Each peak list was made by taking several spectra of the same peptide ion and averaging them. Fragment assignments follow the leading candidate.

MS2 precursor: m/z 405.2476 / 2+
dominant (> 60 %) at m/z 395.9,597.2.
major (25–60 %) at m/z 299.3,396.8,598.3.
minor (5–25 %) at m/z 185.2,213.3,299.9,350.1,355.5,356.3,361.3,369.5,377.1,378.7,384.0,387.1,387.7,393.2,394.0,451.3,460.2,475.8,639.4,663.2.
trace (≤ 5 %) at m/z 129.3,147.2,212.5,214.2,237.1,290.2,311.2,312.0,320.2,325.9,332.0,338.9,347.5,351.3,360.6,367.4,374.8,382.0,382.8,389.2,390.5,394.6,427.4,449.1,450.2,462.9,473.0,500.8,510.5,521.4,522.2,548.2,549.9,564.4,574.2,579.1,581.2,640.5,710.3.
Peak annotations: 460.2 is y4; 597.2 is y5 +H; 299.3 is y5^2+; 710.3 is y6 +I; 355.5 is y6^2+; 213.3 is b2 +VI; 350.1 is b3 +H; 449.1 is b4 +V; 548.2 is b5 +V; 663.2 is b6 +D; 185.2 is a2; 395.9 is precursor-18^2+; 351.3 is b3 isotope; 598.3 is y5 isotope
Ranking:
#1 VIHVVDK | almost certain
PTMs: none | Share of listed intensity explained: 55% | Cleavages seen: 6 of 6 | Order not fixed by the main ion series: none

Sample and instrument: Taxon: Escherichia coli. Acquired with CID fragmentation. The fragment scans are low resolution (about ±0.5 m/z).